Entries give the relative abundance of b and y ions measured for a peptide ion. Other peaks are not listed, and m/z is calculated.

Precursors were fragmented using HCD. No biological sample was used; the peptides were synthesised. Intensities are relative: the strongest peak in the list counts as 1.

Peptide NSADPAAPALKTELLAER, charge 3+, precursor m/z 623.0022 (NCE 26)
202.082 / 0.200 [b2]
273.119 / 0.080 [b3]
375.199 / 0.010 [y3]
388.146 / 0.140 [b4]
480.280 / 0.010 [y8(2+)]
620.867 / 0.310 [y11(2+)]
656.385 / 0.060 [y12(2+)]
691.904 / 0.060 [y13(2+)]
740.430 / 1.000 [y14(2+)]
797.944 / 0.400 [y15(2+)]
831.457 / 0.040 [y7]
833.462 / 0.300 [y16(2+)]
876.978 / 0.060 [y17(2+)]
959.552 / 0.020 [y8]
1240.726 / 0.080 [y11]

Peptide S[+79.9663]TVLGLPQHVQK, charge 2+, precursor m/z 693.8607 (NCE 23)
147.113 / 0.060 [y1]
269.053 / 0.010 [b2]
275.171 / 0.070 [y2]
368.122 / 0.390 [b3]
374.240 / 0.030 [y3]
453.761 / 0.030 [y8(2+)]
481.206 / 0.100 [b4]
510.303 / 0.130 [y9(2+)]
511.299 / 0.050 [y4]
538.227 / 0.080 [b5]
559.838 / 0.150 [y10(2+)]
610.362 / 0.070 [y11(2+)]
639.357 / 0.020 [y5]
651.311 / 0.120 [b6]
736.410 / 1.000 [y6]
849.494 / 0.090 [y7]
906.516 / 0.640 [y8]
1013.482 / 0.030 [b9]
1019.600 / 0.330 [y9]
1112.550 / 0.070 [b10]
1240.609 / 0.050 [b11]

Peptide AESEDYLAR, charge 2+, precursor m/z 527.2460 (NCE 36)
175.119 / 0.190 [y1]
201.087 / 0.340 [b2]
246.156 / 0.160 [y2]
288.119 / 0.030 [b3]
359.240 / 0.150 [y3]
522.303 / 0.490 [y4]
637.330 / 0.450 [y5]
766.373 / 0.180 [y6]
853.405 / 1.000 [y7]
982.448 / 0.040 [y8]

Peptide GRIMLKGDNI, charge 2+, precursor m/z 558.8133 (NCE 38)
132.102 / 0.090 [y1]
214.130 / 0.180 [b2]
246.145 / 0.110 [y2]
327.214 / 0.090 [b3]
350.220 / 0.020 [b6(2+)]
378.731 / 0.200 [b7(2+)]
436.245 / 0.670 [b8(2+)]
458.254 / 0.520 [b4]
493.266 / 0.140 [b9(2+)]
546.288 / 0.110 [y5]
571.338 / 1.000 [b5]
659.372 / 0.040 [y6]
699.433 / 0.600 [b6]
756.455 / 0.160 [b7]
790.413 / 0.030 [y7]
871.482 / 0.480 [b8]
903.497 / 0.020 [y8]
985.525 / 0.090 [b9]

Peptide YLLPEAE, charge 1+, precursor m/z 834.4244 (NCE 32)
148.060 / 0.060 [y1]
219.098 / 0.090 [y2]
277.155 / 0.320 [b2]
348.140 / 0.050 [y3]
390.239 / 0.030 [b3]
445.193 / 1.000 [y4]
558.277 / 0.150 [y5]
687.371 / 0.010 [b6]

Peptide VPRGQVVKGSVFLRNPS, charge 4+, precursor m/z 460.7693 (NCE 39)
106.050 / 0.090 [y1]
197.128 / 0.040 [b2]
203.103 / 0.680 [y2]
269.658 / 0.150 [b5(2+)]
317.146 / 0.070 [y3]
319.193 / 0.100 [b6(2+)]
353.230 / 0.110 [b3]
367.203 / 0.120 [y6(2+)]
368.727 / 0.010 [b7(2+)]
432.774 / 0.050 [b8(2+)]
461.285 / 0.160 [b9(2+)]
473.247 / 0.780 [y4]
504.801 / 0.260 [b10(2+)]
508.644 / 0.160 [b14(3+)]
538.310 / 0.880 [b5]
546.658 / 0.100 [b15(3+)]
552.812 / 0.060 [y10(2+)]
554.335 / 0.060 [b11(2+)]
581.000 / 0.040 [y16(3+)]
586.331 / 0.970 [y5]
637.378 / 1.000 [b6]
733.399 / 0.440 [y6]
736.446 / 0.550 [b7]
762.462 / 0.020 [b14(2+)]
832.468 / 0.070 [y7]
864.541 / 0.080 [b8]
919.500 / 0.070 [y8]
921.563 / 0.010 [b9]
976.521 / 0.260 [y9]
1008.595 / 0.030 [b10]
1104.616 / 0.060 [y10]

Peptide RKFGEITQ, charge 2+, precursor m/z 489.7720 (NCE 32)
147.076 / 0.821 [y1]
248.124 / 0.642 [y2]
285.203 / 0.045 [b2]
309.672 / 0.060 [b5(2+)]
366.214 / 0.075 [b6(2+)]
416.737 / 0.104 [b7(2+)]
432.272 / 0.045 [b3]
489.293 / 0.328 [b4]
618.336 / 1.000 [b5]
731.420 / 0.463 [b6]
832.468 / 0.254 [b7]

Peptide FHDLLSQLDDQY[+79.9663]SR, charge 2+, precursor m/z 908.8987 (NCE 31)
175.119 / 0.150 [y1]
285.135 / 1.000 [b2]
400.162 / 0.840 [b3]
513.246 / 0.450 [b4]
626.330 / 0.360 [b5]
633.239 / 0.200 [y4]
748.266 / 0.170 [y5]
835.365 / 0.390 [y13(2+)]
863.293 / 0.340 [y6]
976.377 / 0.180 [y7]
1191.468 / 0.950 [y9]
1304.552 / 0.560 [y10]
1417.636 / 0.200 [y11]
1532.663 / 0.650 [y12]

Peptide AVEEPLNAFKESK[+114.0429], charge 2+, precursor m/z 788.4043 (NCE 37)
171.113 / 1.000 [b2]
261.156 / 0.250 [y1]
300.155 / 0.470 [b3]
348.188 / 0.330 [y2]
429.198 / 0.070 [b4]
477.230 / 0.080 [y3]
574.309 / 0.080 [y9(2+)]
605.325 / 0.580 [y4]
752.394 / 0.450 [y5]
823.431 / 0.400 [y6]
824.415 / 0.100 [b8]
937.474 / 0.400 [y7]
1050.558 / 0.150 [y8]
1147.611 / 0.540 [y9]
1405.696 / 0.050 [y11]

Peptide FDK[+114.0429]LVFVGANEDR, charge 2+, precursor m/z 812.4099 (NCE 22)
175.119 / 0.040 [y1]
290.146 / 0.040 [y2]
419.188 / 0.020 [y3]
505.241 / 0.210 [b3]
533.231 / 0.070 [y4]
604.269 / 0.070 [y5]
618.325 / 0.350 [b4]
661.290 / 0.770 [y6]
681.362 / 0.290 [y11(2+)]
717.393 / 0.580 [b5]
738.876 / 0.070 [y12(2+)]
760.358 / 0.320 [y7]
864.461 / 0.200 [b6]
907.427 / 1.000 [y8]
963.530 / 0.460 [b7]
1006.495 / 0.590 [y9]
1020.551 / 0.050 [b8]
1091.588 / 0.050 [b9]
1119.579 / 0.270 [y10]
1334.674 / 0.030 [b11]
1449.701 / 0.020 [b12]

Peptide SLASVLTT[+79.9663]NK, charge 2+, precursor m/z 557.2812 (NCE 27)
147.113 / 0.060 [y1]
201.123 / 0.780 [b2]
261.156 / 0.100 [y2]
272.160 / 0.250 [b3]
359.193 / 0.070 [b4]
378.189 / 0.030 [y6(2+)]
421.705 / 0.020 [y7(2+)]
442.170 / 0.050 [y3]
457.223 / 0.020 [y8(2+)]
458.261 / 0.060 [b5]
543.217 / 0.140 [y4]
571.345 / 0.030 [b6]
656.302 / 0.410 [y5]
755.370 / 0.190 [y6]
842.402 / 0.500 [y7]
913.439 / 1.000 [y8]

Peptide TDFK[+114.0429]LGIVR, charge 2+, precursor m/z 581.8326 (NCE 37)
175.119 / 0.280 [y1]
217.082 / 0.230 [b2]
274.187 / 0.120 [y2]
364.150 / 0.020 [b3]
387.271 / 0.060 [y3]
400.261 / 0.040 [y6(2+)]
444.293 / 0.740 [y4]
473.795 / 0.050 [y7(2+)]
557.377 / 1.000 [y5]
606.288 / 0.030 [b4]
799.515 / 0.320 [y6]
946.583 / 0.180 [y7]
1061.610 / 0.040 [y8]